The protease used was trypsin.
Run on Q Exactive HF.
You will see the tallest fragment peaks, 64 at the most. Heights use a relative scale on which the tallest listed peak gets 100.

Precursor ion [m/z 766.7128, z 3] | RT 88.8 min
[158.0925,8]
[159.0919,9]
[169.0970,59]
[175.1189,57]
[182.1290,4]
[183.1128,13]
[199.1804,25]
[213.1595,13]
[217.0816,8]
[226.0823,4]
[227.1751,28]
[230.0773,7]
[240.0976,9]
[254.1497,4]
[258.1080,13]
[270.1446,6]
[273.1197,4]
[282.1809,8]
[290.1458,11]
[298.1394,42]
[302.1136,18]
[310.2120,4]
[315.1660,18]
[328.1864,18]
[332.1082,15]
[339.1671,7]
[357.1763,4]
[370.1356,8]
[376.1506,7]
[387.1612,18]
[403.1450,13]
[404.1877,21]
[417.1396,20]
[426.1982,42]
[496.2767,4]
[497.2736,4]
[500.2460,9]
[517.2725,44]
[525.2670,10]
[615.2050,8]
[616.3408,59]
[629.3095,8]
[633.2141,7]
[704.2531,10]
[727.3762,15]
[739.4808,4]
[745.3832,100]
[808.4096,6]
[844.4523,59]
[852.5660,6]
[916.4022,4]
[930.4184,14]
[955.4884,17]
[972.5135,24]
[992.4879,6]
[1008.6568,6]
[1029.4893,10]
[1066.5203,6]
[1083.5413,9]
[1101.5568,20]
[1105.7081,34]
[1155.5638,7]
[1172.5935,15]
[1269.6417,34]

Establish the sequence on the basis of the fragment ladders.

The precursor appears at m/z 766.7128 with charge 3+; its neutral mass is 2297.117 Da.

y ladder (C-terminus first), start = water + proton (19.018):
y1 175.1189: +156.1011 = R
y2 290.1458: +115.0269 = D
y3 404.1877: +114.0419 = N
y4 517.2725: +113.0848 = L/I
y5 616.3408: +99.0683 = V
y6 745.3832: +129.0424 = E
y7 844.4523: +99.0691 = V
y8 972.5135: +128.0612 = Q
y9 1101.5568: +129.0433 = E
y10 1172.5935: +71.0367 = A
y11 1269.6417: +97.0482 = P
Subtracting the last y ion from MH+: 1028.48 = a stretch that the mass alone does not identify

b series (read from the N-terminus; start 1.007, a proton):
b2 227.1751: +226.1678 = maybe L/I + L/I
b? 629.3095: +402.1344 = a stretch that the mass alone does not identify
b? 930.4184: +301.1089 = a gap consistent with D + W
b? 1029.4893: +99.0709 = V

These singly charged ions give only part of the sequence: <gap 226.1678><gap 402.1344><gap 301.1089>VPAEQVEVLNDR. L is written for L/I.

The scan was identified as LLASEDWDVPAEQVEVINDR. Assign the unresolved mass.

226.1678 Da is LL, whose residues add up to 226.168.
402.1344 Da is ASED, whose residues add up to 402.139.
301.1089 Da is WD, whose residues add up to 301.106.
Its calculated mass is 2297.118 Da, and the precursor gives 2297.117.

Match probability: 99%
Annotated peaks: y1-NH3 (158.0925) | Imm-W (159.0919) | int. PA (169.0970) | y1 (175.1189) | a2 (199.1804) | int. VI (213.1595) | int. SE (217.0816) | b2 (227.1751) | int. ND (230.0773) | int. EQ-H2O (240.0976) | int. EQ (258.1080) | y2-NH3 (273.1197) | y2 (290.1458) | int. PAE (298.1394) | int. DW (302.1136) | int. VEV (328.1864) | int. SED (332.1082) | int. EQV-H2O (339.1671) | int. EQV (357.1763) | y3-NH3 (387.1612) | int. ASED (403.1450) | y3 (404.1877) | int. DWD (417.1396) | int. PAEQ (426.1982) | b5-H2O (496.2767) | y4-NH3 (500.2460) | y4 (517.2725) | int. PAEQV (525.2670) | y5 (616.3408) | b6 (629.3095) | y6-H2O (727.3762) | y6 (745.3832) | y7 (844.4523) | b8 (930.4184) | y8-NH3 (955.4884) | y8 (972.5135) | b9 (1029.4893) | y9-H2O (1083.5413) | y9 (1101.5568) | y10-NH3 (1155.5638) | y10 (1172.5935) | y11 (1269.6417)